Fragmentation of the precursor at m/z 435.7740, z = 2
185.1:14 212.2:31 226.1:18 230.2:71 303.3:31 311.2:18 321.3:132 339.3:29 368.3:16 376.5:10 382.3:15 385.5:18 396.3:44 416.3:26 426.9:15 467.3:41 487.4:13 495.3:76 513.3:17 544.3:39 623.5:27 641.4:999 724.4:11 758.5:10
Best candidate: TKPGAIGVK (almost certain)
Chemical formula: C39H71N11O11 | Calculated mass: 869.5335 Da | Error: -0.0 ppm | Share of listed intensity explained: 80% | Bond coverage: 5 of 8 | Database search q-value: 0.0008 | Order not fixed by the main ion series: T1-K2, G4-A5, G7-V8
Annotation: b2-H2O at 212.2, b2 at 230.2, y3 at 303.3, y7²⁺ at 321.3, y4 at 416.3, y6 at 544.3, y7-H2O at 623.5, y7 at 641.4, b8 at 724.4

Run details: Proteolysis was carried out with trypsin. Instrument for these spectra: Orbitrap Fusion Lumos. Low-resolution MS/MS; allow 0.5 m/z on fragment masses.